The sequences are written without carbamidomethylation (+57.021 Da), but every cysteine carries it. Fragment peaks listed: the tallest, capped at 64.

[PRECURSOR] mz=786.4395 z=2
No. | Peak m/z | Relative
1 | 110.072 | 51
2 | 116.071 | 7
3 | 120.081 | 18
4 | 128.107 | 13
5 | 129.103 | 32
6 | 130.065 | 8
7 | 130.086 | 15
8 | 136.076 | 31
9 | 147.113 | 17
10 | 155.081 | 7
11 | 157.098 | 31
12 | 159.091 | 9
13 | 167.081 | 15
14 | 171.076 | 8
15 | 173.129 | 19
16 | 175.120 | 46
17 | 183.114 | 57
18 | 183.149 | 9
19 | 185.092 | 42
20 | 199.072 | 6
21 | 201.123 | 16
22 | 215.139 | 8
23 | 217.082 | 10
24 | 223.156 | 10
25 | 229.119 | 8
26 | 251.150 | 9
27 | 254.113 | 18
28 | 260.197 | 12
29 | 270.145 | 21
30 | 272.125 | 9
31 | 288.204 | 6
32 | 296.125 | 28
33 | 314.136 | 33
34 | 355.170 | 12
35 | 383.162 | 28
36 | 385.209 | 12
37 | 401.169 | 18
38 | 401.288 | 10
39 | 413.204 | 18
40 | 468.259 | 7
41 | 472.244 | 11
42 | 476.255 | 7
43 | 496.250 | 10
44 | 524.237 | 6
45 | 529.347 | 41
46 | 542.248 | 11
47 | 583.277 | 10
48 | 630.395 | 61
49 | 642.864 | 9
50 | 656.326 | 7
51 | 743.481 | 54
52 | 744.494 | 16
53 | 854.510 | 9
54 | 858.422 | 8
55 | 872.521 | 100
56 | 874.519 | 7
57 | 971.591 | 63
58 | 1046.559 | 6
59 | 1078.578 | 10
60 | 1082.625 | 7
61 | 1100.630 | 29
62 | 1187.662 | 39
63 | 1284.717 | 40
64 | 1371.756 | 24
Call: VTSPSEVELTGALIR (confidence 99%)
PTMs: none; Monoisotopic mass: 1570.8566 Da; Precursor error: +5.0 ppm; Cleavages seen: 12 of 14; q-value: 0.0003; Protein match: Uncharacterized protein (NITMOv2_1173, A0A0K2G9R6); Residues: 186-200; Species: Nitrospira moscoviensis; Neutral mass: 1570.864 Da
Assignments: {"175.120": "y1", "288.204": "y2", "401.288": "y3", "529.347": "y5", "630.395": "y6", "743.481": "y7", "872.521": "y8", "971.591": "y9", "1100.630": "y10", "1187.662": "y11", "1284.717": "y12", "642.864": "y12²⁺", "1371.756": "y13", "201.123": "b2", "385.209": "b4", "472.244": "b5", "854.510": "y8-H2O", "1082.625": "y10-H2O", "183.114": "b2-H2O", "270.145": "b3-H2O", "583.277": "b6-H2O", "173.129": "a2", "157.098": "internal SP-CO", "167.081": "internal SP-H2O", "185.092": "internal SP", "199.072": "internal SE-H2O", "215.139": "internal LT", "217.082": "internal SE", "229.119": "internal EV", "254.113": "internal SPS-H2O", "272.125": "internal SPS", "296.125": "internal PSE-H2O", "314.136": "internal PSE", "401.169": "internal SPSE", "413.204": "internal PSEV", "542.248": "internal PSEVE"}

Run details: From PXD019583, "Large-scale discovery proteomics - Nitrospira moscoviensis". organism=Nitrospira moscoviensis. Conditions of this sample: strain: M-1; genome: NZ_CP011801.1; material: cells; medium: NOB mineral salts medium with nitrite; setting: membrane bioreactor, steady state; extract: membrane protein fraction (DDM solubilised). The digest was prepared with trypsin. Data were collected on Q Exactive.